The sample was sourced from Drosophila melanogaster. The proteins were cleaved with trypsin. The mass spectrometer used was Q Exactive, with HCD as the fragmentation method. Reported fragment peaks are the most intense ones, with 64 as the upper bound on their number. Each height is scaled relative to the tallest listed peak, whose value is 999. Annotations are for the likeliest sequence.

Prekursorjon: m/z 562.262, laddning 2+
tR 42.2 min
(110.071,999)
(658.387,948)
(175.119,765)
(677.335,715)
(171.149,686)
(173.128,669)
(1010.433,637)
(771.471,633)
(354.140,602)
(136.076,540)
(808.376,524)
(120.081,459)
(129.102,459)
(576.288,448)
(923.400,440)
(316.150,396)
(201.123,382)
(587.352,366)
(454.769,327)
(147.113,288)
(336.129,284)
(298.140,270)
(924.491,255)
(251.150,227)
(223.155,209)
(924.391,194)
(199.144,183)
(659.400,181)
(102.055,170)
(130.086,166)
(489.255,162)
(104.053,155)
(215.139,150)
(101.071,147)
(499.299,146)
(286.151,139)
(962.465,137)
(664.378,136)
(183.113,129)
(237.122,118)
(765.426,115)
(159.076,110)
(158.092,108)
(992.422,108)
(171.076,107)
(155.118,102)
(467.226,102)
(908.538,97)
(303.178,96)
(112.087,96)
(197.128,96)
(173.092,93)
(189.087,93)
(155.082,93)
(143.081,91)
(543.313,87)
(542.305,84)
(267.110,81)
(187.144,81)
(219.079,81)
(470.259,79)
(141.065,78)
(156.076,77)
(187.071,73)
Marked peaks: 175.12 (y(1) +R); 303.18 (y(2) +Q); 489.26 (y(3) +W); 576.29 (y(4) +S); 677.34 (y(5) +T); 808.38 (y(6) +M); 923.40 (y(7) +D); 1010.43 (y(8) +S); 201.12 (b(2) +LS); 316.15 (b(3) +D); 158.09 (y(1)-NH3); 286.15 (y(2)-NH3); 992.42 (y(8)-H2O); 183.11 (b(2)-H2O); 298.14 (b(3)-H2O); 173.13 (a(2)); 101.07 (imm(Q)); 104.05 (imm(M)); 112.09 (imm(R-NH3))
Match: LSDMTSWQR (prob. 0.99)
Molecular formula: C47H74N14O16S
Theoretical neutral mass: 1122.5128 Da
Bond coverage: 8 of 8
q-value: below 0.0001
Order taken from the database: none